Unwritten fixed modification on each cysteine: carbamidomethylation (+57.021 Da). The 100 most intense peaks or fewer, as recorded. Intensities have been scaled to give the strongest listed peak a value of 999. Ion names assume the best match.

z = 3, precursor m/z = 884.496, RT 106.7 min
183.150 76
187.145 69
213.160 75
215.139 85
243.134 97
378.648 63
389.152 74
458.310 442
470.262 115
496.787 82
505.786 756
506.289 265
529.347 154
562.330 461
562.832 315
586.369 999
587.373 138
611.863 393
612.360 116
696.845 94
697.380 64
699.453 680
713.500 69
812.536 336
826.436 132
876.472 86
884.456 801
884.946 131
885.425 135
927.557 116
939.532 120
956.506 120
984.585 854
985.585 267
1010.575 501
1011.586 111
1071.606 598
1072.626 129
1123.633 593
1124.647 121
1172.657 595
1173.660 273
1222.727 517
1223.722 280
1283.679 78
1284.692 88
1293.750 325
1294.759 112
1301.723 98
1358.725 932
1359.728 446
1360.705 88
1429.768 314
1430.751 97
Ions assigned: 458.310: y_4, 529.347: y_5 +A, 586.369: y_6 +G, 699.453: y_7 +L, 812.536: y_8 +I, 927.557: y_9 +D, 984.585: y_10 +G, 1071.606: y_11 +S, 1172.657: y_12 +T, 1301.723: y_13 +E, 1358.725: y_14 +G, 1429.768: y_15 +A, 826.436: b_7, 939.532: b_8 +I, 470.262: b_8²⁺, 1010.575: b_9 +A, 505.786: b_9²⁺, 1123.633: b_10 +L, 562.330: b_10²⁺, 1222.727: b_11 +V, 611.863: b_11²⁺, 1293.750: b_12 +A, 1283.679: y_13-H2O, 1284.692: y_13-NH3, 496.787: b_9-H2O²⁺, 187.145: internal-LT-CO, 213.160: internal-LV, 215.139: internal-LT, 506.289: b_9²⁺ isotope, 562.832: b_10²⁺ isotope, 587.373: y_6 isotope, 612.360: b_11²⁺ isotope, 985.585: y_10 isotope, 1011.586: b_9 isotope, 1173.660: y_12 isotope, 1223.722: b_11 isotope, 1294.759: b_12 isotope, 1359.728: y_14 isotope
Putative peptide: TEQRPLTIALVAGETSGDILGAGLIR - almost certain
PTMs: none; Chemical formula: C115H199N33O38; Share of listed intensity explained: 85%; Bond coverage: 16 of 25; Organism: Escherichia coli; Measured neutral mass: 2650.466 Da; Order taken from the database: T1-T7, G23-R26

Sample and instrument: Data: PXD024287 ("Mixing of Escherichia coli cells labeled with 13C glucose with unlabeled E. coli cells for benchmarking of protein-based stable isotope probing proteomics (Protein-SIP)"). The sample was taken from Escherichia coli. Experimental condition: strain: K-12; material: cell pellet; medium: M9 minimal medium with glucose. The digestion used trypsin. The instrument in this experiment was Q Exactive Plus; ions were fragmented by HCD.